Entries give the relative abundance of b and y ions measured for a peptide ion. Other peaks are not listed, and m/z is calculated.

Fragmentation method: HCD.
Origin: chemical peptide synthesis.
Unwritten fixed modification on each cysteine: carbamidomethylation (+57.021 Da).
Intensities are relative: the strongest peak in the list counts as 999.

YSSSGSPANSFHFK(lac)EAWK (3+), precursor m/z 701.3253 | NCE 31
147.113 <718> "y1"
251.103 <737> "b2"
267.140 <29> "y4++"
333.192 <492> "y2"
338.135 <24> "b3"
367.198 <61> "y5++"
404.229 <225> "y3"
533.272 <348> "y4"
626.311 <33> "y9++"
718.852 <38> "y11++"
733.388 <223> "y5"
767.378 <999> "y12++"
810.894 <291> "y13++"
839.405 <384> "y14++"
880.456 <356> "y6"
882.921 <667> "y15++"
885.392 <39> "b16++"
926.437 <280> "y16++"
969.953 <118> "y17++"
1017.515 <468> "y7"
1164.584 <178> "y8"
1251.616 <41> "y9"
1436.696 <24> "y11"

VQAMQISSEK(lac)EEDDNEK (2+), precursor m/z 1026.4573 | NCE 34
147.113 <53> "y1"
228.134 <999> "b2"
276.155 <47> "y2"
299.171 <986> "b3"
390.198 <214> "y3"
430.212 <147> "b4"
505.225 <267> "y4"
558.270 <118> "b5"
620.252 <289> "y5"
671.354 <56> "b6"
749.295 <309> "y6"
878.337 <309> "y7"
1078.453 <296> "y8"
1207.496 <105> "y9"
1294.528 <274> "y10"
1381.560 <868> "y11"
1494.644 <323> "y12"
1622.703 <87> "y13"
1824.780 <127> "y15"

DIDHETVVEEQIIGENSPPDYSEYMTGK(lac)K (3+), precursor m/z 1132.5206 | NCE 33
404.250 <301> "y3"
481.204 <429> "b4"
505.298 <621> "y4"
610.247 <456> "b5"
711.294 <492> "b6"
744.340 <594> "y12++"
799.402 <414> "y6"
810.363 <925> "b7"
909.431 <999> "b8"
1038.474 <591> "b9"
1178.540 <541> "y9"
1295.575 <882> "b11"
1390.620 <446> "y11"
1487.672 <756> "y12"

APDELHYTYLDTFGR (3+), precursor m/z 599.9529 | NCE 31
169.097 <155> "b2"
175.119 <524> "y1"
232.140 <65> "y2"
332.158 <156> "b6++"
379.209 <167> "y3"
413.167 <89> "b4"
480.257 <794> "y4"
526.251 <393> "b5"
568.275 <187> "y9++"
595.283 <999> "y5"
636.804 <235> "y10++"
663.310 <44> "b6"
693.346 <81> "y11++"
708.367 <483> "y6"
757.867 <67> "y12++"
815.381 <289> "y13++"
863.907 <170> "y14++"
871.431 <336> "y7"
972.479 <401> "y8"
1135.542 <372> "y9"
1272.601 <130> "y10"
1385.685 <14> "y11"

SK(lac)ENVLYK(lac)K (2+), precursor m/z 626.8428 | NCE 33
147.113 <284> "y1"
288.155 <703> "b2"
347.229 <754> "y2"
417.198 <226> "b3"
510.292 <684> "y3"
531.241 <86> "b4"
583.327 <48> "y8++"
623.376 <526> "y4"
630.309 <155> "b5"
722.445 <203> "y5"
743.393 <41> "b6"
836.488 <463> "y6"
965.530 <999> "y7"
1165.646 <14> "y8"

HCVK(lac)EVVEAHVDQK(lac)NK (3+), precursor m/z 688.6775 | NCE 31
131.081 <50> "y2++"
147.113 <731> "y1"
261.156 <606> "y2"
295.169 <29> "y4++"
461.272 <295> "y3"
470.746 <650> "y7++"
506.265 <402> "y8++"
562.774 <32> "b9++"
570.786 <143> "y9++"
589.330 <532> "y4"
620.320 <109> "y10++"
669.854 <8> "y11++"
704.357 <999> "y5"
803.426 <750> "y6"
825.392 <139> "b6"
834.434 <391> "y13++"
883.968 <378> "y14++"
940.485 <498> "y7"
1011.522 <372> "y8"
1140.564 <194> "y9"
1239.633 <276> "y10"
1338.701 <60> "y11"
1467.744 <79> "y12"
1667.860 <9> "y13"

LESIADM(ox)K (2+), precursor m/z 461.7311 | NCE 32
147.113 <336> "y1"
240.610 <11> "y4++"
243.134 <695> "b2"
294.148 <410> "y2"
330.166 <150> "b3"
405.189 <18> "y7++"
409.175 <168> "y3"
480.212 <397> "y4"
514.287 <5> "b5"
593.296 <116> "y5"
680.328 <999> "y6"
809.371 <231> "y7"

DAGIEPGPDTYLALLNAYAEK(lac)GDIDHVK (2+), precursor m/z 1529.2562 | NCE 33
147.113 <195> "y1"
187.071 <198> "b2"
244.093 <999> "b3"
357.177 <424> "b4"
383.240 <303> "y3"
498.267 <380> "y4"
611.351 <233> "y5"
783.400 <380> "y7"
983.516 <502> "y8"
1183.595 <267> "y10"
1286.650 <354> "y23++"
1346.659 <455> "y11"
1417.696 <276> "y12"
1531.739 <567> "y13"
1644.823 <418> "y14"
1757.907 <270> "y15"

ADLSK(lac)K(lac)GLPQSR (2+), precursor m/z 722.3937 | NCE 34
175.119 <225> "y1"
187.071 <48> "b2"
262.151 <68> "y2"
300.155 <75> "b3"
387.187 <78> "b4"
487.262 <999> "y4"
529.304 <57> "y8++"
572.820 <20> "y9++"
587.304 <41> "b5"
600.346 <128> "y5"
657.368 <885> "y6"
787.420 <20> "b6"
844.441 <48> "b7"
857.484 <656> "y7"
1057.600 <212> "y8"
1144.632 <281> "y9"
1257.716 <27> "y10"

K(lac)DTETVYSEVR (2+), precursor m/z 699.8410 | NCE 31
175.119 <540> "y1"
274.187 <310> "y2"
316.150 <793> "b2"
403.230 <214> "y3"
417.198 <467> "b3"
490.262 <390> "y4"
546.241 <131> "b4"
599.783 <12> "y10++"
647.288 <42> "b5"
653.325 <999> "y5"
746.357 <25> "b6"
752.394 <388> "y6"
853.441 <928> "y7"
982.484 <404> "y8"
1083.532 <963> "y9"
1198.559 <380> "y10"
1224.563 <24> "b10"

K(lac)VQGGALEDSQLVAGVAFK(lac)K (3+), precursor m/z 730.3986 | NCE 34
147.113 <471> "y1"
300.192 <202> "b2"
347.229 <516> "y2"
363.711 <98> "b7++"
428.232 <47> "b8++"
428.250 <202> "b3"
446.269 <49> "y8++"
485.272 <56> "b4"
485.746 <132> "b9++"
494.297 <384> "y3"
529.262 <173> "b10++"
565.334 <391> "y4"
613.330 <512> "b6"
649.833 <140> "b12++"
664.403 <104> "y5"
699.367 <63> "b13++"
721.424 <730> "y6"
726.414 <413> "b7"
792.461 <999> "y7"
855.457 <239> "b8"
891.530 <594> "y8"
1004.614 <256> "y9"
1057.516 <86> "b10"
1185.575 <332> "b11"
1298.659 <110> "b12"

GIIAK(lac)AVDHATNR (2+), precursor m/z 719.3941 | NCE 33
171.113 <243> "b2"
175.119 <212> "y1"
284.197 <522> "b3"
289.162 <45> "y2"
355.234 <196> "b4"
357.170 <30> "y6++"
390.210 <130> "y3"
442.223 <42> "y8++"
461.247 <245> "y4"
542.281 <272> "y9++"
555.350 <83> "b5"
577.799 <241> "y10++"
598.306 <834> "y5"
626.387 <60> "b6"
634.341 <331> "y11++"
713.333 <489> "y6"
812.401 <497> "y7"
883.438 <999> "y8"
977.541 <41> "b9"
1083.554 <547> "y9"
1154.591 <709> "y10"
1267.675 <146> "y11"

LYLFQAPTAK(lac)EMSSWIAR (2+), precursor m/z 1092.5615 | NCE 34
175.119 <494> "y1"
246.156 <77> "y2"
277.155 <856> "b2"
359.240 <63> "y3"
390.239 <182> "b3"
603.332 <63> "b10++"
632.352 <59> "y5"
850.424 <157> "y7"
979.467 <128> "y8"
1179.583 <174> "y9"
1250.620 <164> "y10"
1448.720 <999> "y12"
1519.757 <258> "y13"
1647.816 <87> "y14"

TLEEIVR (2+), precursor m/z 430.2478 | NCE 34
175.119 <529> "y1"
215.139 <234> "b2"
274.187 <83> "y2"
344.182 <9> "b3"
387.271 <141> "y3"
516.314 <274> "y4"
645.357 <999> "y5"
758.441 <95> "y6"